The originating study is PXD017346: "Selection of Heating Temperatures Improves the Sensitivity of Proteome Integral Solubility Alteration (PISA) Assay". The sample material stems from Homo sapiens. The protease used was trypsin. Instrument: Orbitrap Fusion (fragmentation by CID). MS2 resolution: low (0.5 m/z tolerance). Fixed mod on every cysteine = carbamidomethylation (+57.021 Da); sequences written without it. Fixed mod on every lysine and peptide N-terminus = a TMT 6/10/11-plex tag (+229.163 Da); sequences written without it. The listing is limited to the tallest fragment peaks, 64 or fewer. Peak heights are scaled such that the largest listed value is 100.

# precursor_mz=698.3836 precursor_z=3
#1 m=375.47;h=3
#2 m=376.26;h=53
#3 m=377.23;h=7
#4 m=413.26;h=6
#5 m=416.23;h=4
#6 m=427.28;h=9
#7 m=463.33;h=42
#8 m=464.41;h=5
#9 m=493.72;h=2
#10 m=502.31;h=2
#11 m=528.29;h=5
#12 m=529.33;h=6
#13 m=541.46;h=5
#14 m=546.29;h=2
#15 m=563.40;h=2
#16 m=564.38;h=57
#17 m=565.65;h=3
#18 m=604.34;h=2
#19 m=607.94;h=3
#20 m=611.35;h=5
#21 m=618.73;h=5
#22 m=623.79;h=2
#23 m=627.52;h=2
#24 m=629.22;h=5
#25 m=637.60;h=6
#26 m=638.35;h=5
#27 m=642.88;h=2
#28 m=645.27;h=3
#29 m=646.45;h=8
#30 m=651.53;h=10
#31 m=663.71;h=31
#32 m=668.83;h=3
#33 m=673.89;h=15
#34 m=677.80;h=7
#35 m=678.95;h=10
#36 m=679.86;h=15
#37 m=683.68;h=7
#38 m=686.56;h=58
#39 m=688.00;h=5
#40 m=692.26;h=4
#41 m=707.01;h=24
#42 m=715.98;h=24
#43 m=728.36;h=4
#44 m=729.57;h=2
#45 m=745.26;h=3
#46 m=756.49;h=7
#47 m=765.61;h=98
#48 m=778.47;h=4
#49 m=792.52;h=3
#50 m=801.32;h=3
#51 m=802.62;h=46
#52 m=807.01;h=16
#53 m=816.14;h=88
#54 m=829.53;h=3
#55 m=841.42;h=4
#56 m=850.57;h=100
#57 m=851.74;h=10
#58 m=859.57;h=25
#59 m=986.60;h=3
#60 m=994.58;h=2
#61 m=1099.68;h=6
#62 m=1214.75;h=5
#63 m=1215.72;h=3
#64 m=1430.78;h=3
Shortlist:
- SVLGSEPSLDSEVTSK [99%]
Modified residues: only the fixed ones; Molecular formula: C84[13C]8H155N19[15N]2O33; Calculated monoisotopic mass: 2092.1305 Da; Cleavages seen: 11 of 15; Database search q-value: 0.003; Protein: Dipeptidyl peptidase 3 (DPP3, Q9NY33); Location: 218-233; Protein's organism: Homo sapiens; Termini: one end was not made by the enzyme; Residues the ladder does not order: S1-V2, G4-E6, P7-S8
Peak identities: b15-H2O++ (850.57), b13++ (765.61), b14++ (816.14), y3+ (564.38), y1+ (376.26), b6+ (802.62), y2+ (463.33), y4+ (663.71), b15++ (859.57), b12++ (715.98), b12-H2O++ (707.01), b14-H2O++ (807.01), b11++ (651.53), y1+ M+1 (377.23), b13-H2O++ (756.49), b9+ (1099.68), b3+ (529.33), b10+ (1214.75), y2+ M+1 (464.41), b9-H2O++ (541.46), b2+ (416.23), b10++ (607.94), y5+ (792.52), b8+ (986.60), b10+ M+1 (1215.72), b12+ (1430.78), y7+ (994.58)